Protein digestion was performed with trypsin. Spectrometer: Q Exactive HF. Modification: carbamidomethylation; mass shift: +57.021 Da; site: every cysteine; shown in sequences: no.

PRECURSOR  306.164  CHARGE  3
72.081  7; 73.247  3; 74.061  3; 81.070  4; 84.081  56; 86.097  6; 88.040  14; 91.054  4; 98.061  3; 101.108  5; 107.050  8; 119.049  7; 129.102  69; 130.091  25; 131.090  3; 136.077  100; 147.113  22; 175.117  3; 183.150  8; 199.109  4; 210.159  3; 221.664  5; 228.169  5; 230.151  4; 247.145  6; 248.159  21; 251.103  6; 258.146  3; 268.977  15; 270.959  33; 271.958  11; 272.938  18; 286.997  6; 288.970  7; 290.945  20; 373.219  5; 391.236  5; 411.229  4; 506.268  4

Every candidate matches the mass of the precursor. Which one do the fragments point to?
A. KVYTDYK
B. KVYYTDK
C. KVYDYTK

Candidate C. In terms of matched b and y ions, the counts are 4 for A, 4 for B and 7 for C.

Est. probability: 99%
Peak assignments: 147.113 [y1], 74.061 [y1++], 248.159 [y2], 411.229 [y3], 228.169 [b2], 391.236 [b3], 506.268 [b4], 129.102 [y1-H2O], 230.151 [y2-H2O], 210.159 [b2-H2O], 373.219 [b3-H2O], 101.108 [a1], 72.081 [Imm-V], 84.081 [Imm-K-NH3], 88.040 [Imm-D], 136.077 [Imm-Y]